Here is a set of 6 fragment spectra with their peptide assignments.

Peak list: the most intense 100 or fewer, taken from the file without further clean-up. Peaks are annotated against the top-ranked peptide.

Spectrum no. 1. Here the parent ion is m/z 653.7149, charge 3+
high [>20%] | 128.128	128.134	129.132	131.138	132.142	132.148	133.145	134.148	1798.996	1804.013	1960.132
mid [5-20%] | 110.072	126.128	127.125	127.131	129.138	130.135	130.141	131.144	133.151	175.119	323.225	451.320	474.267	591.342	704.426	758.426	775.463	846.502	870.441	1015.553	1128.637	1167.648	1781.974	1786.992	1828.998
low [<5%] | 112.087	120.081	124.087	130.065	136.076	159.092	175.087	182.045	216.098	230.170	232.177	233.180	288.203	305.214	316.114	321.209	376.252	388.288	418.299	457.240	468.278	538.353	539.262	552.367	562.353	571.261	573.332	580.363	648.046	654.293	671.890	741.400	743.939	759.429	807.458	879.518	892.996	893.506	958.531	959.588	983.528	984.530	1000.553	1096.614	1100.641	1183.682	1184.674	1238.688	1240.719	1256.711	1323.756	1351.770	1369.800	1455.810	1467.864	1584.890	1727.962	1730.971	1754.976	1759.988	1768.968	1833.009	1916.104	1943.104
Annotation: 175.119 [y1 +R], 474.267 [y4 +PTT], 758.426 [y6 +QR], 1000.553 [y8 +LE], 376.252 [b1 +(tmtpro)-A], 591.342 [b3 +SQ], 704.426 [b4 +L], 775.463 [b5 +A], 846.502 [b6 +A], 959.588 [b7 +L], 457.240 [y4-NH3], 741.400 [y6-NH3], 870.441 [y7-NH3], 983.528 [y8-NH3], 1096.614 [y9-NH3], 1167.648 [y10-NH3], 1238.688 [y11-NH3], 1351.770 [y12-NH3], 573.332 [b3-H2O], 1467.864 [b11-H2O], 112.087 [imm. R-NH3], 305.214 [tag ion], 126.128 [reporter ion], 127.125 [reporter ion], 127.131 [reporter ion], 128.128 [reporter ion], 128.134 [reporter ion], 129.132 [reporter ion], 129.138 [reporter ion], 130.135 [reporter ion], 130.141 [reporter ion], 131.138 [reporter ion], 131.144 [reporter ion], 132.142 [reporter ion], 132.148 [reporter ion], 133.145 [reporter ion], 133.151 [reporter ion], 134.148 [reporter ion], 759.429 [y6 13C]
Top hit: (tmtpro)-ASQLAALLEQRPTTR [99%]
Calculated monoisotopic mass: 1958.1234 Da; Precursor error: -0.3 ppm; Observed mass: 1958.123 Da

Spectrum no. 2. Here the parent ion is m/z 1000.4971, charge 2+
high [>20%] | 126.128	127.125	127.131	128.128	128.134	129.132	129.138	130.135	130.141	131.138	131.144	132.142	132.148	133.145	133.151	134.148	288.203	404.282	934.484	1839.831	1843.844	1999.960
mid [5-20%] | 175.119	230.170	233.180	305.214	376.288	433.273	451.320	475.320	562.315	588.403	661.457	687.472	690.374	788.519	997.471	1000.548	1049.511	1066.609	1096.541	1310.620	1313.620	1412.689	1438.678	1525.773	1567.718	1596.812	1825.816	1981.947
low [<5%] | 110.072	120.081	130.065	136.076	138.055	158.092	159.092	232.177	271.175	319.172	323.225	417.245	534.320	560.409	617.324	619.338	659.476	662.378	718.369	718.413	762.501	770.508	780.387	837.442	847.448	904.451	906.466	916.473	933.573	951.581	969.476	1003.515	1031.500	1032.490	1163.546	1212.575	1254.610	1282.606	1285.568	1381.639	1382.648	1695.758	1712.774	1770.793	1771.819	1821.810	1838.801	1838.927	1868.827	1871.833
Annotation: 175.119 [y1 +R], 288.203 [y2 +I], 417.245 [y3 +E], 617.324 [y5 +AE], 718.369 [y6 +T], 904.451 [y7 +W], 1003.515 [y8 +V], 1163.546 [y9 +C(cam)], 1310.620 [y10 +F], 1438.678 [y12 +GA], 1567.718 [y13 +E], 433.273 [b1 +(tmtpro)-Q], 562.315 [b2 +E], 619.338 [b3 +G], 690.374 [b4 +A], 837.442 [b5 +F], 997.471 [b6 +C(cam)], 1096.541 [b7 +V], 158.092 [y1-NH3], 271.175 [y2-NH3], 1695.758 [b12-NH3], 534.320 [a2], 662.378 [a4], 969.476 [a6], 120.081 [imm. F], 159.092 [imm. W], 305.214 [tag ion], 126.128 [reporter ion], 127.125 [reporter ion], 127.131 [reporter ion], 128.128 [reporter ion], 128.134 [reporter ion], 129.132 [reporter ion], 129.138 [reporter ion], 130.135 [reporter ion], 130.141 [reporter ion], 131.138 [reporter ion], 131.144 [reporter ion], 132.142 [reporter ion], 132.148 [reporter ion], 133.145 [reporter ion], 133.151 [reporter ion], 134.148 [reporter ion]
Top hit: (tmtpro)-QEGAFC(cam)VWTAEEIR [99%]
Calculated monoisotopic mass: 1998.9794 Da; Precursor error: +0.1 ppm; Observed mass: 1998.980 Da

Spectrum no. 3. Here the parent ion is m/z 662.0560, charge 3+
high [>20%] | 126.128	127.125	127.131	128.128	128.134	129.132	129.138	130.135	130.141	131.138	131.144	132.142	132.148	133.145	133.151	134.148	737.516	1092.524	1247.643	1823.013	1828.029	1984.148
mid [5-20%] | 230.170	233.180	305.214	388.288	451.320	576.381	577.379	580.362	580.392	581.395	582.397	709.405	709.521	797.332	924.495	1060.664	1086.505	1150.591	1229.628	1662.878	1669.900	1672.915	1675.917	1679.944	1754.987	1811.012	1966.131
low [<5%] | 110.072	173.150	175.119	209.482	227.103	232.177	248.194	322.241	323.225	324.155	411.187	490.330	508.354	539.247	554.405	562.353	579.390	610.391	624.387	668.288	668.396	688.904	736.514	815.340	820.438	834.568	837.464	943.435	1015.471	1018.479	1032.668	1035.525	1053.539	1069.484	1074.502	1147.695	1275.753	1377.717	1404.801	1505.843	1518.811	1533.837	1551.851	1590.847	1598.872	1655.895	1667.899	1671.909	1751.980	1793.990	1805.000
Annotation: 451.320 [y1 +K(tmtpro)], 580.362 [y2 +E], 709.405 [y3 +E], 837.464 [y4 +Q], 924.495 [y5 +S], 1053.539 [y6 +E], 1150.591 [y7 +P], 1247.643 [y8 +P], 737.516 [b1 +(tmtpro)-K(tmtpro)], 834.568 [b2 +P], 1060.664 [b4 +PE], 1147.695 [b5 +S], 1275.753 [b6 +Q], 1404.801 [b7 +E], 1533.837 [b8 +E], 562.353 [y2-H2O], 820.438 [y4-NH3], 1035.525 [y6-H2O], 1229.628 [y8-H2O], 709.521 [a1], 1032.668 [a4], 1505.843 [a8], 1984.148 [precursor], 324.155 [int PPE], 411.187 [int PPES], 539.247 [int PPESQ], 668.288 [int PPESQE], 305.214 [tag ion], 126.128 [reporter ion], 127.125 [reporter ion], 127.131 [reporter ion], 128.128 [reporter ion], 128.134 [reporter ion], 129.132 [reporter ion], 129.138 [reporter ion], 130.135 [reporter ion], 130.141 [reporter ion], 131.138 [reporter ion], 131.144 [reporter ion], 132.142 [reporter ion], 132.148 [reporter ion], 133.145 [reporter ion], 133.151 [reporter ion], 134.148 [reporter ion]
Top hit: (tmtpro)-K(tmtpro)PPESQEEK(tmtpro) [99%]
Calculated monoisotopic mass: 1983.1458 Da; Precursor error: +0.2 ppm; Observed mass: 1983.146 Da

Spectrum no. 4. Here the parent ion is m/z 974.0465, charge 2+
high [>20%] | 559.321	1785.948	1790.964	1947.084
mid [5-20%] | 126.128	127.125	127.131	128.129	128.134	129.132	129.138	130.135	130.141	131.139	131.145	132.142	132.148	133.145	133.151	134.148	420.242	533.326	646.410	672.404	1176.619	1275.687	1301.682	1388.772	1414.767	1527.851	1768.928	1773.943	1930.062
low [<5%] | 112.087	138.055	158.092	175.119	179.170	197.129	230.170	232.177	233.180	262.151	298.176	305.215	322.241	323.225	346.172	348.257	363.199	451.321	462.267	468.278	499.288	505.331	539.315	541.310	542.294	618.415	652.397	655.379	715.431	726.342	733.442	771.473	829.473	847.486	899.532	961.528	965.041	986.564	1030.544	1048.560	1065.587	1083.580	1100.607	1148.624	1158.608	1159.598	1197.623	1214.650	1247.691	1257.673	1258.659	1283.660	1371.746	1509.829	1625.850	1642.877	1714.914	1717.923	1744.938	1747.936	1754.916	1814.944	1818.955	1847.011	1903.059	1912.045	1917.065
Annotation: 175.119 [y1 +R], 262.151 [y2 +S], 363.199 [y3 +T], 462.267 [y4 +V], 559.321 [y5 +P], 672.404 [y6 +I], 771.473 [y7 +V], 899.532 [y8 +Q], 986.564 [y9 +S], 1100.607 [y10 +N], 1214.650 [y11 +N], 1301.682 [y12 +S], 1414.767 [y13 +I], 1527.851 [y14 +L], 420.242 [b1 +(tmtpro)-D], 533.326 [b2 +L], 646.410 [b3 +I], 733.442 [b4 +S], 847.486 [b5 +N], 961.528 [b6 +N], 1048.560 [b7 +S], 1176.619 [b8 +Q], 1275.687 [b9 +V], 1388.772 [b10 +I], 158.092 [y1-NH3], 346.172 [y3-NH3], 541.310 [y5-H2O], 542.294 [y5-NH3], 655.379 [y6-NH3], 1083.580 [y10-NH3], 1197.623 [y11-NH3], 1509.829 [y14-H2O], 715.431 [b4-H2O], 829.473 [b5-H2O], 1030.544 [b7-H2O], 1158.608 [b8-H2O], 1159.598 [b8-NH3], 1257.673 [b9-H2O], 1258.659 [b9-NH3], 1371.746 [b10-NH3], 505.331 [a2], 618.415 [a3], 1148.624 [a8], 1247.691 [a9], 965.041 [precursor-H2O++], 1947.084 [precursor], 197.129 [int PV], 298.176 [int PVT], 112.087 [imm. R-NH3], 305.215 [tag ion], 126.128 [reporter ion], 127.125 [reporter ion], 127.131 [reporter ion], 128.129 [reporter ion], 128.134 [reporter ion], 129.132 [reporter ion], 129.138 [reporter ion], 130.135 [reporter ion], 130.141 [reporter ion], 131.139 [reporter ion], 131.145 [reporter ion], 132.142 [reporter ion], 132.148 [reporter ion], 133.145 [reporter ion], 133.151 [reporter ion], 134.148 [reporter ion]
Top hit: (tmtpro)-DLISNNSQVIPVTSR [99%]
Calculated monoisotopic mass: 1946.0757 Da; Precursor error: +1.4 ppm; Observed mass: 1946.078 Da

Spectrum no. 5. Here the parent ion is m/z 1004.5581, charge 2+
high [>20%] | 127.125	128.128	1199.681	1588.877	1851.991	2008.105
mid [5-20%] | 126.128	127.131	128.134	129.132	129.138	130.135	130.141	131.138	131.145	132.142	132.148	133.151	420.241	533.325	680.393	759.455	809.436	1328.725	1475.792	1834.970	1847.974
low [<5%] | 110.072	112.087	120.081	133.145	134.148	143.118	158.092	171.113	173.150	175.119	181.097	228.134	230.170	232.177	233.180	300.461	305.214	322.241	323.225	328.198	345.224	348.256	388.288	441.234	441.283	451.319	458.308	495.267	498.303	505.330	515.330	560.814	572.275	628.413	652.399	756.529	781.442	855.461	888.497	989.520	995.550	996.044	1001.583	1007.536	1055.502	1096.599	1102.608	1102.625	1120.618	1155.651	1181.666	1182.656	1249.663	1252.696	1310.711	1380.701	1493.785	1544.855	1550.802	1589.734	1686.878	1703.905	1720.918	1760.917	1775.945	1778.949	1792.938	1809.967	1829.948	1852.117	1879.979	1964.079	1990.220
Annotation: 175.119 [y1 +R], 345.224 [y3 +GI], 458.308 [y4 +L], 515.330 [y5 +G], 628.413 [y6 +L], 759.455 [y7 +M], 888.497 [y8 +E], 1001.583 [y9 +I], 1102.625 [y10 +T], 1199.681 [y11 +P], 1328.725 [y12 +E], 1475.792 [y13 +F], 1588.877 [y14 +L], 420.241 [b1 +(tmtpro)-D], 533.325 [b2 +L], 680.393 [b3 +F], 809.436 [b4 +E], 1007.536 [b6 +PT], 1120.618 [b7 +I], 1249.663 [b8 +E], 1380.701 [b9 +M], 1493.785 [b10 +L], 1550.802 [b11 +G], 1720.918 [b13 +LG], 158.092 [y1-NH3], 328.198 [y3-NH3], 441.283 [y4-NH3], 498.303 [y5-NH3], 1181.666 [y11-H2O], 1310.711 [y12-H2O], 989.520 [b6-H2O], 1102.608 [b7-H2O], 505.330 [a2], 652.399 [a3], 781.442 [a4], 995.550 [precursor-H2O++], 2008.105 [precursor], 143.118 [int LG-CO], 171.113 [int LG], 228.134 [int GLG], 441.234 [int EPTI], 572.275 [int PTIEM], 112.087 [imm. R-NH3], 120.081 [imm. F], 305.214 [tag ion], 126.128 [reporter ion], 127.125 [reporter ion], 127.131 [reporter ion], 128.128 [reporter ion], 128.134 [reporter ion], 129.132 [reporter ion], 129.138 [reporter ion], 130.135 [reporter ion], 130.141 [reporter ion], 131.138 [reporter ion], 131.145 [reporter ion], 132.142 [reporter ion], 132.148 [reporter ion], 133.145 [reporter ion], 133.151 [reporter ion], 134.148 [reporter ion], 996.044 [precursor-H2O++ 13C]
Top hit: (tmtpro)-DLFEPTIEMLGLGIR [99%]
Calculated monoisotopic mass: 2007.1035 Da; Precursor error: -0.9 ppm; Observed mass: 2007.102 Da

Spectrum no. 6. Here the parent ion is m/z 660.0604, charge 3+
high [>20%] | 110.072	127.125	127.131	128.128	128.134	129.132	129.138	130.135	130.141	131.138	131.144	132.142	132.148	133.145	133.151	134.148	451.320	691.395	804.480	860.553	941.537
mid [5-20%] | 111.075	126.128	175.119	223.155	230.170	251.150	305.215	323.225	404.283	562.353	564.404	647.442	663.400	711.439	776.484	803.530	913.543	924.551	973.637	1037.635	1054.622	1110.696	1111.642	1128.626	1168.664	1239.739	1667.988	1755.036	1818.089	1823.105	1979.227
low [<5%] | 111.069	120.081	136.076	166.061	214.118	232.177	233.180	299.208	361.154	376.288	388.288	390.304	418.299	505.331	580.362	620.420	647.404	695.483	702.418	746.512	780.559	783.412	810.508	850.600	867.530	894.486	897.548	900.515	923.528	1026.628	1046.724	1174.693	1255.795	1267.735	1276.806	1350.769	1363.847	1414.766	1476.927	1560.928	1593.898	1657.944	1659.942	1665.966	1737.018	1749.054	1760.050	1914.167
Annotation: 451.320 [y1 +K(tmtpro)], 564.404 [y2 +L], 711.439 [y3 +M(ox)], 810.508 [y4 +V], 867.530 [y5 +G], 924.551 [y6 +G], 1037.635 [y7 +I], 1174.693 [y8 +H], 404.283 [b1 +(tmtpro)-V], 505.331 [b2 +T], 562.353 [b3 +G], 691.395 [b4 +E], 804.480 [b5 +I], 941.537 [b6 +H], 1054.622 [b7 +I], 1111.642 [b8 +G], 1168.664 [b9 +G], 1267.735 [b10 +V], 1414.766 [b11 +M(ox)], 647.442 [y3-CH4SO], 746.512 [y4-CH4SO], 803.530 [y5-CH4SO], 860.553 [y6-CH4SO], 973.637 [y7-CH4SO], 1110.696 [y8-CH4SO], 923.528 [b6-H2O], 1350.769 [b11-CH4SO], 376.288 [a1], 663.400 [a4], 776.484 [a5], 913.543 [a6], 1026.628 [a7], 1239.739 [a10], 214.118 [int GGV], 223.155 [int IH-CO], 251.150 [int IH], 361.154 [int GGVM(ox)], 110.072 [imm. H], 305.215 [tag ion], 126.128 [reporter ion], 127.125 [reporter ion], 127.131 [reporter ion], 128.128 [reporter ion], 128.134 [reporter ion], 129.132 [reporter ion], 129.138 [reporter ion], 130.135 [reporter ion], 130.141 [reporter ion], 131.138 [reporter ion], 131.144 [reporter ion], 132.142 [reporter ion], 132.148 [reporter ion], 133.145 [reporter ion], 133.151 [reporter ion], 134.148 [reporter ion], 111.075 [imm. H 13C]
Top hit: (tmtpro)-VTGEIHIGGVM(ox)LK(tmtpro) [99%]
Calculated monoisotopic mass: 1977.1578 Da; Precursor error: +0.8 ppm; Observed mass: 1977.159 Da

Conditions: Sample species: Python bivittatus. The proteins had been digested by trypsin. Mass spectrometer used: Q Exactive HF-X. Fragments with a clear isotope pattern were recalculated as singly charged ions.